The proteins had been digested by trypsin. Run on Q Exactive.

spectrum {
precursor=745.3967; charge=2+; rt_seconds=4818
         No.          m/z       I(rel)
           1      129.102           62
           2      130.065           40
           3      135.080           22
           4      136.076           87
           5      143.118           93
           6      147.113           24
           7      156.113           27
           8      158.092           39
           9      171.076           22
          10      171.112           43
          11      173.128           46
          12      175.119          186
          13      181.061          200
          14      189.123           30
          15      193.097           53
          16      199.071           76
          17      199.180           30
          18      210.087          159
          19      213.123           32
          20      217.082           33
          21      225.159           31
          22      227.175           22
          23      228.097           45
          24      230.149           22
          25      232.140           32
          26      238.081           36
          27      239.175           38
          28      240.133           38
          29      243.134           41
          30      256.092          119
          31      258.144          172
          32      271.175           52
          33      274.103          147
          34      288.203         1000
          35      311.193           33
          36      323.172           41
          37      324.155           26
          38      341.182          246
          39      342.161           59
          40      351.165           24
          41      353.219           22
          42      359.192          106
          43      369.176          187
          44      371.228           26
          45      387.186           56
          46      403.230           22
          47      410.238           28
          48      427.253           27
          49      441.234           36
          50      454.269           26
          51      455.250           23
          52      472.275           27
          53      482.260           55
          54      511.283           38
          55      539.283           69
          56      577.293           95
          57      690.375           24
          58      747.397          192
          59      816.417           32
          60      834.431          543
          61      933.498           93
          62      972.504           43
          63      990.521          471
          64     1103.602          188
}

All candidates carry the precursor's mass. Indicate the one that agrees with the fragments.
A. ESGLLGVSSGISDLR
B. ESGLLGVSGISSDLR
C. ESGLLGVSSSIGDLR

Choice B (ESGLLGVSGISSDLR). The b and y ions that match come to 11 for A, 13 for B and 11 for C.

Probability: 0.99
Fragment assignments:
int(GL-CO): 143.118
y1-NH3: 158.092
int(GL): 171.112
y1: 175.119
b2-H2O: 199.071
int(LL-CO): 199.180
b2: 217.082
int(LL): 227.175
int(SGL-H2O): 240.133
b3-H2O: 256.092
int(SGL): 258.144
y2-NH3: 271.175
b3: 274.103
y2: 288.203
a4: 359.192
b4-H2O: 369.176
int(SGLL): 371.228
b4: 387.186
y3: 403.230
b5-H2O: 482.260
b6-H2O: 539.283
y5: 577.293
y6: 690.375
y7: 747.397
y8-H2O: 816.417
y8: 834.431
y9: 933.498
y10-H2O: 972.504
y10: 990.521
y11: 1103.602